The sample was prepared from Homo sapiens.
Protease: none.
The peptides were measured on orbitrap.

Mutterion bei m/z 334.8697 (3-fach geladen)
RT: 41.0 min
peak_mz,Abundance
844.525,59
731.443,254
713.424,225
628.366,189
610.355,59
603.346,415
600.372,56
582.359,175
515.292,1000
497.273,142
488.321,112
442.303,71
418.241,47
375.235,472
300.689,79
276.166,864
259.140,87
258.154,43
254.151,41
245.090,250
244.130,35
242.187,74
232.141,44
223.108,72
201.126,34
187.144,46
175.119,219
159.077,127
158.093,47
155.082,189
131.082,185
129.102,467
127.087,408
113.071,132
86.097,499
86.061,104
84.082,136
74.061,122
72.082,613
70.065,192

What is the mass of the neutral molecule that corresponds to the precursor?
The calculation (m/z − 1.00728) × 3 returns 1001.587 Da.

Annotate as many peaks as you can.
| m/z | ion |
|---|---|
| 175.119 | y1 |
| 276.166 | y2 |
| 375.235 | y3 |
| 488.321 | y4 |
| 603.346 | y5 |
| 731.443 | y6 |
| 844.525 | y7 |
| 159.077 | b2 |
| 628.366 | b6 |
| 158.093 | y1-NH3 |
| 258.154 | y2-H2O |
| 259.140 | y2-NH3 |
| 254.151 | b3-H2O |
| 497.273 | b5-H2O |
| 610.355 | b6-H2O |
| 131.082 | a2 |
| 600.372 | a6 |
| 201.126 | internal-VT |
| 242.187 | internal-IK |
| 244.130 | internal-KD |
| 72.082 | V immonium |
| 74.061 | T immonium |
| 84.082 | K-NH3 immonium |
| 86.097 | L/I immonium |

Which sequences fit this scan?
GTIKDIVTR
Probability: 99%
Also possible: none in contention

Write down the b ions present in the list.
b2 and b6.

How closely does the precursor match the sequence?
A theoretical m/z of 334.8696 puts the error at +0.3 ppm.